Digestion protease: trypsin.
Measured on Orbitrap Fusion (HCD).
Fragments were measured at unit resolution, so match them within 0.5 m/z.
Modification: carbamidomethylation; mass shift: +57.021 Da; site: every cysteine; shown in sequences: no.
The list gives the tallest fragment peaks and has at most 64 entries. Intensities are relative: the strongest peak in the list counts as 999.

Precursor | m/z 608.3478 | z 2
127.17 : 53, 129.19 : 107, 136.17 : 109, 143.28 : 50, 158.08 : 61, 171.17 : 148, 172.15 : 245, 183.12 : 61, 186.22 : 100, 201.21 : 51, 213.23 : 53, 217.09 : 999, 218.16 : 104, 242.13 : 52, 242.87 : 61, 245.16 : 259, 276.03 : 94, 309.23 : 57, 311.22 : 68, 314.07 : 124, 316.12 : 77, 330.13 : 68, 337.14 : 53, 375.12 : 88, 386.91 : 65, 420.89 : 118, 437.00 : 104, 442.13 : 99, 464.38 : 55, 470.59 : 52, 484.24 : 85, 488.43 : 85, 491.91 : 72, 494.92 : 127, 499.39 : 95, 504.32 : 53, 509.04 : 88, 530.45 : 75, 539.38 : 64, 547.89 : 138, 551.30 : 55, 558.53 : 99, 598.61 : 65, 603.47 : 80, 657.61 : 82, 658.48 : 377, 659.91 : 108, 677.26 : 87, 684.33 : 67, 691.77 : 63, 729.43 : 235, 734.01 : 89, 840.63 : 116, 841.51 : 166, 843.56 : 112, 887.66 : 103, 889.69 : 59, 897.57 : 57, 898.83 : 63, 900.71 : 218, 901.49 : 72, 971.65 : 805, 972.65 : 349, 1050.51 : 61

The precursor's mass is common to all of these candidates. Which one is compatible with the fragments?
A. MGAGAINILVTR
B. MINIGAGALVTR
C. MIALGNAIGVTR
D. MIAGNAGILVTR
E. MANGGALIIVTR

D, namely MIAGNAGILVTR. Looking at matched b and y ions, we get 4 for A, 7 for B, 7 for C, 13 for D and 4 for E.

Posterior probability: 0.99
Annotated peaks:
a2 217.09
y10 971.65
y6 658.48
y10 isotope 972.65
b2 245.16
y7 729.43
y9 900.71
b9 841.51
y8 843.56
y4 488.43
b3 316.12
y1-17 158.08